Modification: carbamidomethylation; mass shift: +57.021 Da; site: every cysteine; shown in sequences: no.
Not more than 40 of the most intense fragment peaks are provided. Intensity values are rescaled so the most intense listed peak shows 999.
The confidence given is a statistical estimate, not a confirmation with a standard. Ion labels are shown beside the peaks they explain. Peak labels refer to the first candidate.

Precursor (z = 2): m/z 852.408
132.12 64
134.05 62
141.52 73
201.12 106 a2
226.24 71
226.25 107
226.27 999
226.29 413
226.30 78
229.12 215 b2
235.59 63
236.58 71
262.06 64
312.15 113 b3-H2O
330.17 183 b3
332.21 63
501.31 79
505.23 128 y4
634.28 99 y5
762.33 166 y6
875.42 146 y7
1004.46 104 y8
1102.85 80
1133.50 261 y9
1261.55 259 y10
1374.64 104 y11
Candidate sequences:
- VETLQEELQESQDR - 0.99
Mods: none
Elemental formula: C69H114N20O30
Theoretical neutral mass: 1702.8010 Da
Matched intensity: 45%
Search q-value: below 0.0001
Source protein: C2 NT-type domain-containing protein (CHLRE_09g392655v5, A0A2K3DEA8)
Taxon: Chlamydomonas reinhardtii
Measured neutral mass: 1702.801 Da
Residues whose order the peaks leave open: V1-E2, S11-R14

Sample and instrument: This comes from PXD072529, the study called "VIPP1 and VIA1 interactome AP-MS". The study's record names Synechocystis sp. PCC 6803 and Chlamydomonas reinhardtii. Sample details: extract: co-immunoprecipitation eluate, in-gel trypsin digest. Enzyme: trypsin. For these spectra the fragmentation method was HCD.